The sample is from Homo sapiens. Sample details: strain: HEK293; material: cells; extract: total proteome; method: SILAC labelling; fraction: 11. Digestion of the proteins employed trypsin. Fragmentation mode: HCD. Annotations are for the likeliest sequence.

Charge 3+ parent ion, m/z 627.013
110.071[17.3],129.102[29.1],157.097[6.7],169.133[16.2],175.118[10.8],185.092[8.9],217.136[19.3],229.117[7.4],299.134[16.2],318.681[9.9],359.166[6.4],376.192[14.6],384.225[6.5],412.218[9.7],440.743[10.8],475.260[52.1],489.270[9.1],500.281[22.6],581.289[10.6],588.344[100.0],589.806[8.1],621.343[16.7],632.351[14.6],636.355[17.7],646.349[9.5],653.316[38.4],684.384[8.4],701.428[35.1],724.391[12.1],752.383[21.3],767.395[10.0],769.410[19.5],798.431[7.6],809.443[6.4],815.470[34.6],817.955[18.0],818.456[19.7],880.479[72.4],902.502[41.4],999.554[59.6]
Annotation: 175.118 is y1; 376.192 is y3; 475.260 is y4; 588.344 is y5; 701.428 is y6; 815.470 is y7; 902.502 is y8; 999.554 is y9; 500.281 is y9^2; 817.955 is y14^2; 653.316 is b5; 752.383 is b6; 880.479 is b7; 440.743 is b7^2; 489.270 is b8^2; 589.806 is b10^2; 646.349 is b11^2; 809.443 is b14^2; 359.166 is y3-17; 581.289 is b10-17^2; 217.136 is a2; 724.391 is a6; 621.343 is precursor-17^3; 157.097 is int PS-28; 185.092 is int PS; 299.134 is int PSN; 412.218 is int PSNI; 110.071 is H immonium; 818.456 is y14^2+i
Leading candidate: IMHRDVKPSNILVNSR
Reliability: very strong, 99%
Modified residues: none
Explained intensity: 83%
Neutral mass: 1878.017 Da
Residues the ladder does not order: I1-M2, H3-D5